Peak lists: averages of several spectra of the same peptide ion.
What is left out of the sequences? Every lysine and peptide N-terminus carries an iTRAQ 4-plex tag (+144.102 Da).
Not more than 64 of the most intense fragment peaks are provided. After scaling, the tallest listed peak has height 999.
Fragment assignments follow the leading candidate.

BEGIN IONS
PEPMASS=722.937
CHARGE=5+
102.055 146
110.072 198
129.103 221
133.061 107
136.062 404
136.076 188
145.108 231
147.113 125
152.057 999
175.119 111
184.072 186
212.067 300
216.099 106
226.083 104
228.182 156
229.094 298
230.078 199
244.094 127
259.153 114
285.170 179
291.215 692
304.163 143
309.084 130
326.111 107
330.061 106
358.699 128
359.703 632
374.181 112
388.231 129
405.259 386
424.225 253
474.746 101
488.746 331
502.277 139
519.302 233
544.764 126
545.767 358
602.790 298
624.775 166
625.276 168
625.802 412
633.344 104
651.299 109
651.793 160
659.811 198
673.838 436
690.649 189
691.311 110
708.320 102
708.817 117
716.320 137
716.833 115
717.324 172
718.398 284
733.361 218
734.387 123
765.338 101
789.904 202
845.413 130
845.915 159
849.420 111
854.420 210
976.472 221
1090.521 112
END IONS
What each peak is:
291.215 y1
405.259 y2
519.302 y3
633.344 y4
734.387 y5
849.420 y6
733.361 y10 2+
789.904 y11 2+
854.420 y12 2+
718.398 b4
359.703 b4 2+
424.225 b5 2+
488.746 b6 2+
1090.521 b7
545.767 b7 2+
602.790 b8 2+
659.811 b9 2+
716.833 b10 2+
388.231 y2-NH3
502.277 y3-NH3
358.699 y5-H2O 2+
845.413 y12-H2O 2+
845.915 y12-NH3 2+
651.299 b9-NH3 2+
708.320 b10-NH3 2+
765.338 b11-NH3 2+
216.099 internal TN
226.083 internal EN-H2O
229.094 internal NN
244.094 internal EN
102.055 immonium E
145.108 whole tag
651.793 b9-NH3 2+ iso1
708.817 b10-NH3 2+ iso1
717.324 b10 2+ iso1
First choice: KEGDEENNNNNNNEEINKDDDTNNNK (prob. 99%)
Elemental formula: C131[13C]12H228N44[15N]4O61
Bonds covered: 16 of 25
Order taken from the database: K1-D4, N11-E14, N17-D20

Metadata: Organism: Plasmodium falciparum. Acquired with HCD fragmentation.